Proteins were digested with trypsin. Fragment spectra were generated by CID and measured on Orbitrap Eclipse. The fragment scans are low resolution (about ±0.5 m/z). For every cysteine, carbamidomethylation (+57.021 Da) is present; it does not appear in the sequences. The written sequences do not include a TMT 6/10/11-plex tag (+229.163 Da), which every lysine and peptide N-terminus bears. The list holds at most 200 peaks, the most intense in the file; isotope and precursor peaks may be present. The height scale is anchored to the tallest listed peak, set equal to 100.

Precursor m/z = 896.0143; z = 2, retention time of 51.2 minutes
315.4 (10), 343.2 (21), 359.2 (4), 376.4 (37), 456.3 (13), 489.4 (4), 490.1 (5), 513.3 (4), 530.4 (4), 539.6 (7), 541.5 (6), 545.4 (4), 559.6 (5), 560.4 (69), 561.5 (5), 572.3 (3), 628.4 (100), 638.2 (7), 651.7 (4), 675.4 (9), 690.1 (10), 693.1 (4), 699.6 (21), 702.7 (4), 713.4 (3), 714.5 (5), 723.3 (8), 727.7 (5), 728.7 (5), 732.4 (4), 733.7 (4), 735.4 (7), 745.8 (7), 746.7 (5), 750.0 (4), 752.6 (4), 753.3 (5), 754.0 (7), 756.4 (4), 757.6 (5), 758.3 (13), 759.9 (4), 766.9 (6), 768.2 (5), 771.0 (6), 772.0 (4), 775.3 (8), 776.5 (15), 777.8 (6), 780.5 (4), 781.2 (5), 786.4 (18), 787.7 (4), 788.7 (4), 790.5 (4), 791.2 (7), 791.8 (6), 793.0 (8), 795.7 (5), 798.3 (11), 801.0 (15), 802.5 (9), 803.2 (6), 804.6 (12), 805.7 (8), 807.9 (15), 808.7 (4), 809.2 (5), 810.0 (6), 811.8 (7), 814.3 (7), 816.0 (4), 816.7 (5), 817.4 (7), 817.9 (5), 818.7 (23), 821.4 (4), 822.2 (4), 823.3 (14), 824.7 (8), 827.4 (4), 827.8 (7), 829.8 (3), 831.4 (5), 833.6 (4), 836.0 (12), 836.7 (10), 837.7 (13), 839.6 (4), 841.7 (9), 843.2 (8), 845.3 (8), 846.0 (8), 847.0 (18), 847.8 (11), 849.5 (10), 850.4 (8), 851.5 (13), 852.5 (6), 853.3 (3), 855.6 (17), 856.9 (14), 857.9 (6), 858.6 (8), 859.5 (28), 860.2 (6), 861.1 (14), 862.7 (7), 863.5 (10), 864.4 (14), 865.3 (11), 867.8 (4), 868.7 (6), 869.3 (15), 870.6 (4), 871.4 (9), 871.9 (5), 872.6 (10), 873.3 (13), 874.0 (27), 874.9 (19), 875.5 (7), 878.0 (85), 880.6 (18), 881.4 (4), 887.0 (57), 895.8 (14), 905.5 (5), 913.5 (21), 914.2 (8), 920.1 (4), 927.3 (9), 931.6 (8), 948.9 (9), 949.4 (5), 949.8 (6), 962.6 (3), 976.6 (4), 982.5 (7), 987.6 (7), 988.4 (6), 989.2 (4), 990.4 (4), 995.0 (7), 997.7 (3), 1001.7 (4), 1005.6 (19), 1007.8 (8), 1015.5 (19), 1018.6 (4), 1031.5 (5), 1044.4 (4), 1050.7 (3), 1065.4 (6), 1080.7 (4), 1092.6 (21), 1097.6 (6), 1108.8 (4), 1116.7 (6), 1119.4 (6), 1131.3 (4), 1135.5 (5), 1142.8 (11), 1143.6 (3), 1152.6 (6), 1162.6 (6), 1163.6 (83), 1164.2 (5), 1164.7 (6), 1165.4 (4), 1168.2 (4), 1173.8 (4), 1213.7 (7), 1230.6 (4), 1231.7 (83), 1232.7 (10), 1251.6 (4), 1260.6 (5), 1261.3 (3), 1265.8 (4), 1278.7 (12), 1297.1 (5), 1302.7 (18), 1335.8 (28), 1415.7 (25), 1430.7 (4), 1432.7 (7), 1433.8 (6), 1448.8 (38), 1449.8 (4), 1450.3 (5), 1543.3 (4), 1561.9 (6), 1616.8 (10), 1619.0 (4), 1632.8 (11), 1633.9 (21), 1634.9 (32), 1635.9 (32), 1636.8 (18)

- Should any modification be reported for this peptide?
  None.

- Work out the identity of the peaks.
  y1 +K (376.4); y2 +L (489.4); y3 +A (560.4); y4 +D (675.4); y5 +T (776.5); y7 +TQ (1005.6); y8 +S (1092.6); y9 +A (1163.6); y10 +D (1278.7); y11 +G (1335.8); y12 +I (1448.8); b1 +I (343.2); b2 +I (456.3); b3 +G (513.3); b4 +D (628.4); b5 +A (699.6); b6 +S (786.4); b8 +TQ (1015.5); b9 +T (1116.7); b10 +D (1231.7); b11 +A (1302.7); b12 +L (1415.7); b10-H2O (1213.7); a1 (315.4); a7 (859.5); precursor-H2O 2+ (887.0); y3 13C (561.5); b10 13C (1232.7); y12 13C (1449.8)

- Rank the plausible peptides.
  - IIGDASTQTDALK, near certain

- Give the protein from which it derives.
  Zinc finger MYM-type protein 4 (Zmym4, A2A791), residues 920 to 932.

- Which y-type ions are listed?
  y1, y2, y3, y4, y5, y7, y8, y9, y10, y11 and y12.

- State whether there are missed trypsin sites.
  No missed sites.